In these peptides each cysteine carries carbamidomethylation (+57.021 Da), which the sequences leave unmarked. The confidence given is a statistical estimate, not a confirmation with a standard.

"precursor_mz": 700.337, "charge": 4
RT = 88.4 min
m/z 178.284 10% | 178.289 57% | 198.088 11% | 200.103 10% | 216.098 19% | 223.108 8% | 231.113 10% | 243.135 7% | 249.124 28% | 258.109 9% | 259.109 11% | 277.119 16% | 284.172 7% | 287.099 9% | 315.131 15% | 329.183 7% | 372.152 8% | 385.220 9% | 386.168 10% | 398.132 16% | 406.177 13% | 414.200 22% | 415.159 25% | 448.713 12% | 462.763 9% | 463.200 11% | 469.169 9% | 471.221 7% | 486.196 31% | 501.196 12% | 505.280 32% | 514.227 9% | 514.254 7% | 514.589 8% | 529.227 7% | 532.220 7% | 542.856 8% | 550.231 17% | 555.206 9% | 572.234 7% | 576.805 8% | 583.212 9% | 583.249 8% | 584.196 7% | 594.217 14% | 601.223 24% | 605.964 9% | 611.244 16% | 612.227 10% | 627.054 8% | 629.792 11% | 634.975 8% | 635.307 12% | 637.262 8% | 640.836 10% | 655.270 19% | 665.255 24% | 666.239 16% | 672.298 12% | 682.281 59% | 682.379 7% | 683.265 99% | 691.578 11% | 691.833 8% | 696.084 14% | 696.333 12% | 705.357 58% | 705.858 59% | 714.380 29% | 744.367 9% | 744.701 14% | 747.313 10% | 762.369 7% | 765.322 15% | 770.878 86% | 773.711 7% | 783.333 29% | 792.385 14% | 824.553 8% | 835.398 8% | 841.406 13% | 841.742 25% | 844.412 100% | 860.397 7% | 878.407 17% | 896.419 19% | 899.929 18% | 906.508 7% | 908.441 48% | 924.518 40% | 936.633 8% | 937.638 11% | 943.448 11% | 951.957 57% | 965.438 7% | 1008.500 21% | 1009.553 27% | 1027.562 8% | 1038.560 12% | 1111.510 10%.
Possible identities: none found

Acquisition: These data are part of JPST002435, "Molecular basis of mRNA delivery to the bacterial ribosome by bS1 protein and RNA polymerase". Species: Escherichia coli. Conditions of this sample: fraction: peptide SEC fraction 8. Proteins were proteolysed with trypsin. MS/MS on Orbitrap Fusion Lumos, fragmentation by HCD.